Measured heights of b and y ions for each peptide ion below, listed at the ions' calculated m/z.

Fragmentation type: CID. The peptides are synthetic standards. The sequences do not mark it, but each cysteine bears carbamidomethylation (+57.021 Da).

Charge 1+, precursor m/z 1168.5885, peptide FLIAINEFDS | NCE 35
374.244: 2% <b(3)>
445.281: 10% <b(4)>
497.188: 1% <y(4)>
558.365: 12% <b(5)>
611.231: 10% <y(5)>
672.408: 7% <b(6)>
724.315: 14% <y(6)>
795.352: 14% <y(7)>
801.451: 30% <b(7)>
908.436: 12% <y(8)>
948.519: 35% <b(8)>
1063.546: 100% <b(9)>

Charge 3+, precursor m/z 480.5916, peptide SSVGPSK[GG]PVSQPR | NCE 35
175.119: 6% <y(1)>
200.619: 3% <y(3)^2>
244.135: 2% <y(4)^2>
272.172: 6% <y(2)>
274.140: 3% <b(3)>
331.161: 9% <b(4)>
342.195: 52% <y(6)^2>
379.196: 13% <b(7)^2>
400.230: 4% <y(3)>
428.214: 4% <b(5)>
463.264: 6% <y(7)^2>
487.262: 17% <y(4)>
506.780: 2% <y(8)^2>
520.772: 1% <b(10)^2>
555.307: 52% <y(9)^2>
583.817: 100% <y(10)^2>
586.331: 6% <y(5)>
633.328: 63% <b(12)^2>
676.868: 2% <y(12)^2>
683.383: 28% <y(6)>
757.384: 12% <b(7)>

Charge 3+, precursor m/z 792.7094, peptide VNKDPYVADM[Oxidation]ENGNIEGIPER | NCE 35
342.214: 1% <b(3)>
401.214: 100% <y(3)>
457.241: 9% <b(4)>
514.298: 4% <y(4)>
571.320: 24% <y(5)>
639.787: 2% <b(11)^2>
687.820: 7% <y(12)^2>
696.809: 4% <b(12)^2>
700.362: 36% <y(6)>
717.357: 10% <b(6)>
725.319: 1% <b(13)^2>
745.333: 5% <y(13)^2>
780.852: 16% <y(14)^2>
782.341: 9% <b(14)^2>
813.446: 11% <y(7)>
816.425: 24% <b(7)>
830.386: 13% <y(15)^2>
838.883: 10% <b(15)^2>
887.462: 11% <b(8)>
903.404: 13% <b(16)^2>
927.489: 4% <y(8)>
931.915: 4% <b(17)^2>
960.444: 15% <y(17)^2>
984.511: 7% <y(9)>
988.457: 69% <b(18)^2>
1002.489: 7% <b(9)>
1017.957: 3% <y(18)^2>
1082.005: 3% <y(19)^2>
1098.554: 4% <y(10)>
1101.505: 3% <b(20)^2>
1227.596: 2% <y(11)>
1278.567: 2% <b(11)>

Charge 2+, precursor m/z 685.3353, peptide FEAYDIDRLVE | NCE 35
247.129: 10% <y(2)>
277.118: 22% <b(2)>
348.155: 13% <b(3)>
360.213: 3% <y(3)>
430.230: 4% <y(7)^2>
505.733: 10% <b(8)^2>
511.219: 8% <b(4)>
516.314: 8% <y(4)>
547.280: 7% <y(9)^2>
562.275: 79% <b(9)^2>
611.809: 100% <b(10)^2>
626.246: 13% <b(5)>
631.341: 20% <y(5)>
739.330: 8% <b(6)>
744.425: 12% <y(6)>
854.357: 5% <b(7)>
859.452: 29% <y(7)>
1010.458: 17% <b(8)>
1022.515: 27% <y(8)>
1093.552: 37% <y(9)>
1123.542: 55% <b(9)>
1222.610: 31% <b(10)>

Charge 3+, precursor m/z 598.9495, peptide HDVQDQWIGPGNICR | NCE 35
175.119: 2% <y(1)>
253.093: 1% <b(2)>
298.127: 1% <b(5)^2>
310.153: 2% <y(5)^2>
335.150: 6% <y(2)>
352.162: 1% <b(3)>
358.679: 31% <y(6)^2>
362.156: 3% <b(6)^2>
387.190: 44% <y(7)^2>
443.732: 21% <y(8)^2>
448.234: 5% <y(3)>
455.196: 32% <b(7)^2>
480.220: 6% <b(4)>
511.738: 100% <b(8)^2>
536.771: 6% <y(9)^2>
540.249: 74% <b(9)^2>
562.277: 11% <y(4)>
588.775: 7% <b(10)^2>
617.286: 2% <b(11)^2>
619.298: 6% <y(5)>
658.314: 2% <y(11)^2>
674.307: 5% <b(12)^2>
716.351: 52% <y(6)>
722.344: 4% <y(12)^2>
723.306: 13% <b(6)>
730.849: 14% <b(13)^2>
771.878: 14% <y(13)^2>
773.372: 95% <y(7)>
810.865: 6% <b(14)^2>
886.456: 10% <y(8)>
909.385: 33% <b(7)>
1022.469: 21% <b(8)>
1072.536: 1% <y(9)>
1079.490: 12% <b(9)>

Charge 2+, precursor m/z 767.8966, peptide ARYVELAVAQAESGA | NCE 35
234.108: 3% <y(3)>
363.151: 4% <y(4)>
434.188: 12% <y(5)>
487.277: 5% <b(9)^2>
490.277: 7% <b(4)>
551.306: 3% <b(10)^2>
562.247: 14% <y(6)>
586.825: 7% <b(11)^2>
619.320: 10% <b(5)>
633.284: 48% <y(7)>
651.346: 13% <b(12)^2>
694.862: 19% <b(13)^2>
723.373: 11% <b(14)^2>
732.404: 43% <b(6)>
803.441: 43% <b(7)>
902.509: 100% <b(8)>
916.473: 7% <y(10)>
973.547: 33% <b(9)>
1045.516: 5% <y(11)>
1101.605: 36% <b(10)>
1172.642: 14% <b(11)>
1301.685: 12% <b(12)>
1307.648: 1% <y(13)>

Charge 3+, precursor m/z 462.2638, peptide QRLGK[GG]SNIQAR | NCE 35
175.119: 6% <y(1)>
199.629: 1% <b(3)^2>
228.140: 1% <b(4)^2>
244.153: 6% <y(4)^2>
246.156: 20% <y(2)>
285.167: 9% <b(2)>
301.174: 3% <y(5)^2>
344.690: 5% <y(6)^2>
349.209: 11% <b(5)^2>
374.215: 100% <y(3)>
392.725: 10% <b(6)^2>
398.251: 5% <b(3)>
455.272: 14% <b(4)>
465.759: 2% <y(7)^2>
487.299: 52% <y(4)>
494.270: 4% <y(8)^2>
506.288: 29% <b(8)^2>
550.812: 15% <y(9)^2>
570.318: 12% <b(9)^2>
601.342: 24% <y(5)>
605.836: 4% <b(10)^2>
628.863: 5% <y(10)^2>
688.374: 20% <y(6)>
697.410: 5% <b(5)>
784.442: 2% <b(6)>

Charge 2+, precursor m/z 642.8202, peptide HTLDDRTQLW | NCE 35
205.097: 5% <y(1)>
239.114: 21% <b(2)>
318.181: 5% <y(2)>
467.225: 21% <b(4)>
484.233: 26% <b(8)^2>
540.775: 100% <b(9)^2>
582.252: 11% <b(5)>
703.389: 16% <y(5)>
818.416: 32% <y(6)>
933.442: 16% <y(7)>
967.459: 11% <b(8)>
1046.526: 53% <y(8)>
1080.543: 11% <b(9)>
1147.574: 21% <y(9)>

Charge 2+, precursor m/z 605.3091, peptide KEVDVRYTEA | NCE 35
219.098: 1% <y(2)>
258.145: 6% <b(2)>
320.145: 3% <y(3)>
357.213: 7% <b(3)>
472.240: 51% <b(4)>
483.209: 2% <y(4)>
496.264: 15% <b(8)^2>
541.262: 6% <y(9)^2>
560.785: 51% <b(9)^2>
571.309: 8% <b(5)>
639.310: 18% <y(5)>
727.410: 7% <b(6)>
738.378: 100% <y(6)>
853.405: 35% <y(7)>
890.473: 5% <b(7)>
952.473: 66% <y(8)>
991.521: 4% <b(8)>
1081.516: 81% <y(9)>

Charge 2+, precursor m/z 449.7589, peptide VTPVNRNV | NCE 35
201.123: 9% <b(2)>
349.701: 100% <y(6)^2>
391.219: 1% <b(7)^2>
400.225: 1% <y(7)^2>
502.273: 2% <y(4)>
698.394: 24% <y(6)>

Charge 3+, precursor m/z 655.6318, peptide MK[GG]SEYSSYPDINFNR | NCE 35
289.162: 1% <y(2)>
374.186: 2% <b(2)>
420.681: 1% <b(6)^2>
436.230: 5% <y(3)>
438.222: 100% <y(7)^2>
464.197: 2% <b(7)^2>
519.754: 21% <y(8)^2>
545.729: 29% <b(8)^2>
550.273: 11% <y(4)>
563.270: 3% <y(9)^2>
590.260: 1% <b(4)>
594.255: 4% <b(9)^2>
606.786: 2% <y(10)^2>
663.357: 5% <y(5)>
688.318: 1% <y(11)^2>
708.311: 8% <b(11)^2>
753.324: 3% <b(5)>
765.332: 2% <b(12)^2>
778.384: 7% <y(6)>
796.355: 2% <y(13)^2>
838.867: 2% <b(13)^2>
840.356: 4% <b(6)>
875.437: 77% <y(7)>
927.388: 14% <b(7)>
1038.500: 1% <y(8)>
1090.451: 26% <b(8)>

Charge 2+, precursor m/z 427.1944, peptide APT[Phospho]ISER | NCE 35
169.097: 11% <b(2)>
175.119: 5% <y(1)>
252.642: 3% <y(4)^2>
304.162: 4% <y(2)>
343.149: 9% <y(5)^2>
350.111: 11% <b(3)>
391.194: 32% <y(3)>
391.676: 100% <y(6)^2>
463.195: 3% <b(4)>
504.278: 18% <y(4)>
679.270: 2% <b(6)>
685.292: 11% <y(5)>
782.344: 1% <y(6)>

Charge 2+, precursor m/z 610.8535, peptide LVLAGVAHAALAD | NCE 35
205.082: 15% <y(2)>
213.160: 7% <b(2)>
318.166: 12% <y(3)>
326.244: 8% <b(3)>
381.237: 3% <b(8)^2>
389.203: 1% <y(4)>
397.281: 8% <b(4)>
412.717: 3% <y(9)^2>
416.756: 8% <b(9)^2>
448.235: 3% <y(10)^2>
452.274: 19% <b(10)^2>
454.302: 4% <b(5)>
460.240: 6% <y(5)>
504.777: 25% <y(11)^2>
508.816: 100% <b(11)^2>
544.335: 82% <b(12)^2>
553.371: 18% <b(6)>
554.311: 17% <y(12)^2>
597.299: 7% <y(6)>
624.408: 4% <b(7)>
668.336: 11% <y(7)>
761.467: 4% <b(8)>
767.405: 7% <y(8)>
824.426: 21% <y(9)>
832.504: 6% <b(9)>
895.463: 12% <y(10)>
903.541: 54% <b(10)>
1008.547: 15% <y(11)>
1016.625: 67% <b(11)>
1087.662: 3% <b(12)>